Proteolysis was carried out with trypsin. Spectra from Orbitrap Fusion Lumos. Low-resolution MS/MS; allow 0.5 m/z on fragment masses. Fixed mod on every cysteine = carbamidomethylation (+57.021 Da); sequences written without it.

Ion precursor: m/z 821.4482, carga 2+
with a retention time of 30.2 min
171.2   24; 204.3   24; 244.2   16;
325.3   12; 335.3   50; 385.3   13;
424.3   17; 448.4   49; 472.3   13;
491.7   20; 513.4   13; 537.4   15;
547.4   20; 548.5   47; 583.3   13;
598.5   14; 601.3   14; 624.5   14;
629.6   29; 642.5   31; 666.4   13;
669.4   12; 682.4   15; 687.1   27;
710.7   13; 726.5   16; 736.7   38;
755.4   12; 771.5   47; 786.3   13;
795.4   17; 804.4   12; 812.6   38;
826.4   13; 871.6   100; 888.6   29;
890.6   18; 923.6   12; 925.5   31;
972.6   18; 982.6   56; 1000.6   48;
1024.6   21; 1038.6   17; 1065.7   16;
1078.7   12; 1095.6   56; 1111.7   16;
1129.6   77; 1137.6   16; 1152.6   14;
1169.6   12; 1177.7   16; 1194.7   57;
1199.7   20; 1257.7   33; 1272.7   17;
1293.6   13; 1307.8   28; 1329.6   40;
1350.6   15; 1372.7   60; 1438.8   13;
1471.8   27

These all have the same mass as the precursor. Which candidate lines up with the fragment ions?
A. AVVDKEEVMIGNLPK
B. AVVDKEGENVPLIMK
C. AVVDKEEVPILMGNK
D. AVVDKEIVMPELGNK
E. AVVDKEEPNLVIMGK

The answer is E. How many b and y ions does each candidate match? 16 for A, 16 for B, 15 for C, 14 for D and 26 for E.

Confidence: 99%
Fragment annotation: 171.2 b(2); 204.3 y(2); 335.3 y(3); 385.3 b(4); 448.4 y(4); 513.4 b(5); 547.4 y(5); 548.5 b(10)^2; 624.5 b(6)-18; 629.6 y(11)^2; 642.5 b(6); 687.1 y(12)^2; 736.7 y(13)^2; 771.5 b(7); 812.6 parent-18^2; 871.6 y(8); 982.6 b(9); 1000.6 y(9); 1078.7 b(10)-17; 1095.6 b(10); 1111.7 y(10)-18; 1129.6 y(10); 1177.7 b(11)-17; 1194.7 b(11); 1257.7 y(11); 1307.8 b(12); 1372.7 y(12); 1438.8 b(13); 1471.8 y(13)